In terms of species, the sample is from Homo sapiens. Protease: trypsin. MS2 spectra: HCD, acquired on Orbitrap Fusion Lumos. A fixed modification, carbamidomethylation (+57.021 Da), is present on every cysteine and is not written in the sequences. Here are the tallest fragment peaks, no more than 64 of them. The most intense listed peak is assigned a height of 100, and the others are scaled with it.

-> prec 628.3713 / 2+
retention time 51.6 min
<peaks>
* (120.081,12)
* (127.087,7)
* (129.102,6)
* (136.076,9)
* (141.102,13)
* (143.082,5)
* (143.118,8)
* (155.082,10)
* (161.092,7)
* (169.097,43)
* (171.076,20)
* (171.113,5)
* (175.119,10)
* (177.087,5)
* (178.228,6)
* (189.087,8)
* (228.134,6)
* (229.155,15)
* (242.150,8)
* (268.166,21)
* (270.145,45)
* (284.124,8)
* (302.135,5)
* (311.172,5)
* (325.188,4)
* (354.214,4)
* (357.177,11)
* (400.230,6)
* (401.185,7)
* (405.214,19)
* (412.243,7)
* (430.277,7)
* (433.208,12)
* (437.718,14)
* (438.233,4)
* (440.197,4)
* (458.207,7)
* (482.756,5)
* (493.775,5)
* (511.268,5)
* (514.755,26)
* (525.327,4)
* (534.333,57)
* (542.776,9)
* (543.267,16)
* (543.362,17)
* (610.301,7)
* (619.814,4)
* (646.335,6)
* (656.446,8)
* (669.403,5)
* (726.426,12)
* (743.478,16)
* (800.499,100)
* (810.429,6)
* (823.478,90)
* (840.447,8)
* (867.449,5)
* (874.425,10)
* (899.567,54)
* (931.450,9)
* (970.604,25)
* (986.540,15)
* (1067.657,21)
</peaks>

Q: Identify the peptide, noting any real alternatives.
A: TSPAVGSILAAIR (99%)

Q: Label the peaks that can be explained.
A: 161.092: a2+ | 171.076: b2-H2O+ | 175.119: y1+ | 189.087: b2+ | 228.134: AVG internal | 268.166: PAV internal | 325.188: PAVG internal | 357.177: b4+ | 430.277: y4+ | 438.233: b5-H2O+ | 525.327: y11-H2O++ | 534.333: y11++ | 543.362: y5+ | 656.446: y6+ | 743.478: y7+ | 800.499: y8+ | 899.567: y9+ | 970.604: y10+ | 1067.657: y11+

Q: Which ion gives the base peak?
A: The signal at m/z 800.499 corresponds to y8+, namely the last 8 residues (GSILAAIR), charge 1+.